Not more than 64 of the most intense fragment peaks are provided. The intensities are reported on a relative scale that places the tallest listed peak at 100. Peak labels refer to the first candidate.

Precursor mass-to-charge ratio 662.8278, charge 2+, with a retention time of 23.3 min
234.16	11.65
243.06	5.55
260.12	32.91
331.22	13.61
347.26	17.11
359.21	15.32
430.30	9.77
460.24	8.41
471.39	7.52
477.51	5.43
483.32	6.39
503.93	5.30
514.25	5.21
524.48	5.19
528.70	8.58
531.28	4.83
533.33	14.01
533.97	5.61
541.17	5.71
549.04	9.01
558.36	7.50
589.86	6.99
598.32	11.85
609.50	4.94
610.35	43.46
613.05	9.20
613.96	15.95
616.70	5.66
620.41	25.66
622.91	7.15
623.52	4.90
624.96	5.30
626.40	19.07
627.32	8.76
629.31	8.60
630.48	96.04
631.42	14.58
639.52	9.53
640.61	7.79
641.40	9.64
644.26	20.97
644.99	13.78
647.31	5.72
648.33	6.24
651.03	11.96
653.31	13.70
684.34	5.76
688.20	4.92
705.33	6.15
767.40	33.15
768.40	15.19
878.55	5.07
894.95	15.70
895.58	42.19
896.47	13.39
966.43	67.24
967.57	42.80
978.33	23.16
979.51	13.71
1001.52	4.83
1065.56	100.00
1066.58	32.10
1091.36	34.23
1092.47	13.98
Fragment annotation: 1065.56 -> y9, 966.43 -> y8, 967.57 -> y8 iso1, 895.58 -> y7, 767.40 -> y6, 260.12 -> b2, 1066.58 -> y9 iso1, 620.41 -> y5, 978.33 -> b8, 347.26 -> y3, 359.21 -> b3, 768.40 -> y6 iso1, 533.33 -> y9^2+, 979.51 -> b8 iso1, 331.22 -> a3, 896.47 -> y7 iso1, 234.16 -> y2, 430.30 -> b4, 460.24 -> y4, 558.36 -> b5, 705.33 -> b6, 541.17 -> b5-NH3, 243.06 -> b2-NH3, 688.20 -> b6-NH3
Possible identities:
1) VC[Carbamidomethyl]VAQM[Oxidation]C[Carbamidomethyl]IISK (0.99)
Theoretical neutral mass: 1323.6349 Da
Precursor error: +4.6 ppm
Share of listed intensity explained: 53%
Bonds covered: 8 of 10
Measured neutral mass: 1323.641 Da
Order not fixed by the main ion series: V1-C2, S10-K11

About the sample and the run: The sample material stems from Trypanosoma brucei. The sample: material: cell lysate; treatment: affinity pull-down with TbUMSBP2 bait; extract: high-salt eluate, SDS-PAGE gel band, tryptic digest. Protein digestion was performed with trypsin. For these measurements the instrument was LTQ Orbitrap and fragmentation was done by CID. Fragment tolerance: 0.5 m/z.